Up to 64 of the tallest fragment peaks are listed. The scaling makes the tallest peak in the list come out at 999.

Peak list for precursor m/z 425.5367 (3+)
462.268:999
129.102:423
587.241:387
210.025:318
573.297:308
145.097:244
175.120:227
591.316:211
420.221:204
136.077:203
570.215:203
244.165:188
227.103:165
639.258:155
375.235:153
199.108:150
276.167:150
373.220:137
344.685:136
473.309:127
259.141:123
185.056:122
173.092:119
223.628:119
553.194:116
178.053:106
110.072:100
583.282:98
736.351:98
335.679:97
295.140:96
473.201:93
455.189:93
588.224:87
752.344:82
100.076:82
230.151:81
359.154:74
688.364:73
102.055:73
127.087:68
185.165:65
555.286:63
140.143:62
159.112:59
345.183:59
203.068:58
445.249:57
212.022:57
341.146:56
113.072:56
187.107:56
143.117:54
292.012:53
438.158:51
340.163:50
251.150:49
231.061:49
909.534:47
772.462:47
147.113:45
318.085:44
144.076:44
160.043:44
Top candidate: DDKNNPESVTR
ID confidence: 99%
Error: -1.2 ppm | Intensity explained: 49% | Backbone bonds with an ion: 9 of 10 | Measured neutral mass: 1273.588 Da
Annotated peaks:
Imm-E: 102.055
internal SV-CO: 159.112
y_1: 175.120
internal SV: 187.107
internal PE-CO: 199.108
a_2: 203.068
internal PE: 227.103
b_2: 231.061
y_2-NH3: 259.141
y_2: 276.167
y_6-H2O^2: 335.679
b_3-H2O: 341.146
y_6^2: 344.685
b_3: 359.154
y_3: 375.235
y_4-NH3: 445.249
b_4-H2O: 455.189
y_4: 462.268
b_4: 473.201
b_5-NH3: 570.215
y_5-H2O: 573.297
b_5: 587.241
y_5: 591.316
y_6: 688.364

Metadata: Proteins were proteolysed with trypsin. How were the spectra acquired? On Q Exactive, using HCD.